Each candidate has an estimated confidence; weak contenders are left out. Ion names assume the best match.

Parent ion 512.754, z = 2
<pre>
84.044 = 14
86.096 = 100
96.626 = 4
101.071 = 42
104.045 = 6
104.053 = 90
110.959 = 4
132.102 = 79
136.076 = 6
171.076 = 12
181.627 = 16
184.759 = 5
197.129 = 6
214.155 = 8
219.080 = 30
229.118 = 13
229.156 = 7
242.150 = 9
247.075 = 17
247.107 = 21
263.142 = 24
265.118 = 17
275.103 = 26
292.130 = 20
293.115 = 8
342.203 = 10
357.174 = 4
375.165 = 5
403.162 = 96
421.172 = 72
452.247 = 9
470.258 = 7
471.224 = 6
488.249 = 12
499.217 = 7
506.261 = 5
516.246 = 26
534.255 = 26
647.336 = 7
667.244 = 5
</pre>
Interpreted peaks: 132.102: y1 +L; 263.142: y2 +M; 293.115: b2 +EY; 421.172: b3 +Q; 534.255: b4 +I; 647.336: b5 +I; 275.103: b2-18; 403.162: b3-18; 516.246: b4-18; 265.118: a2; 506.261: a4; 214.155: int(QI-28); 219.080: int(DM-28); 229.118: int(ID); 242.150: int(QI); 247.075: int(DM); 292.130: int(YQ); 342.203: int(IID); 470.258: int(QIID); 84.044: imm. E-18; 86.096: imm. L/I; 101.071: imm. Q; 104.053: imm. M; 136.076: imm. Y
Top candidate: EYQIIDML (prob. 0.99)
Mods: none
Bonds covered: 6 of 7
Precursor neutral mass: 1023.493 Da
Peptide ends: one end was not made by the enzyme
Residues the ladder does not order: E1-Y2

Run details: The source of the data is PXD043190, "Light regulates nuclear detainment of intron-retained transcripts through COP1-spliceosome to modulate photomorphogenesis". Organism(s): Arabidopsis thaliana. The sample: genotype: DCS2 overexpression (YFP tag); treatment: immunoprecipitation bait DCS2 (YFP tag). Protein digestion was performed with trypsin. Mass spectrometer: Orbitrap Fusion. Fragmentation method: HCD.